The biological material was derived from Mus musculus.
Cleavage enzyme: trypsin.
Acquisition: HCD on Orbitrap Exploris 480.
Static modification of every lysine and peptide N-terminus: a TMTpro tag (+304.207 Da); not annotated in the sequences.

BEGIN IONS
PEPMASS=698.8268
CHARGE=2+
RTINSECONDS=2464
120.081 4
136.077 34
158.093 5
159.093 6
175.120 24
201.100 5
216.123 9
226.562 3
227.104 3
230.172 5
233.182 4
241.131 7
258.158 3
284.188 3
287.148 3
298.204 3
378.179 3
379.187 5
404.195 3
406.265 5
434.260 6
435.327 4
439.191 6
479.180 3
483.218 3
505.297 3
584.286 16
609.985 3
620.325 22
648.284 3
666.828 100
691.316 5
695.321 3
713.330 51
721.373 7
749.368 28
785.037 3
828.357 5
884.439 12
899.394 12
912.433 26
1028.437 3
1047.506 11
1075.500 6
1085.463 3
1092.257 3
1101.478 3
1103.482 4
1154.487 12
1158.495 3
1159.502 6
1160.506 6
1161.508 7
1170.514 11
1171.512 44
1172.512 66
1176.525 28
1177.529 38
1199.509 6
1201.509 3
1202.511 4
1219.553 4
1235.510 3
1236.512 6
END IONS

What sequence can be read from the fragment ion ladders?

Precursor neutral mass is 1395.639 Da (m/z 698.8268, charge state 2+).

The b series goes from the N-terminus, and its starting value is a proton (1.007):
b1 434.260: +433.253 = E with the terminal +304.21
b2 505.297: +71.037 = A
b3 620.325: +115.028 = D
b4 749.368: +129.043 = E
b5 912.433: +163.065 = Y
b6 1075.500: +163.067 = Y
Subtract the last b ion from the whole peptide (MH+, less water): 303.14 = a gap that fits M(+15.99) + R (order open)

Partial sequence: EADEYY(303.14 Da).

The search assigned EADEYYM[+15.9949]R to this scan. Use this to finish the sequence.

303.14 Da is M[+15.9949]R, whose residues add up to 303.137.
Peptide mass: 1395.630 Da (calculated).

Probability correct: 99%
Assignments: p-CH4SO++ (666.828); y5-CH4SO (713.330); immonium Y (136.077); b4 (749.368); b5 (912.433); y1 (175.120); b3 (620.325); y4-CH4SO (584.286); y7-CH4SO (899.394); a5 (884.439); a6 (1047.506); a4 (721.373); b1 (434.260); b6 (1075.500); y1-NH3 (158.093); a1 (406.265); y6-CH4SO (828.357); y4 (648.284); y2-CH4SO (258.158); internal ADEY (479.180); b2 (505.297)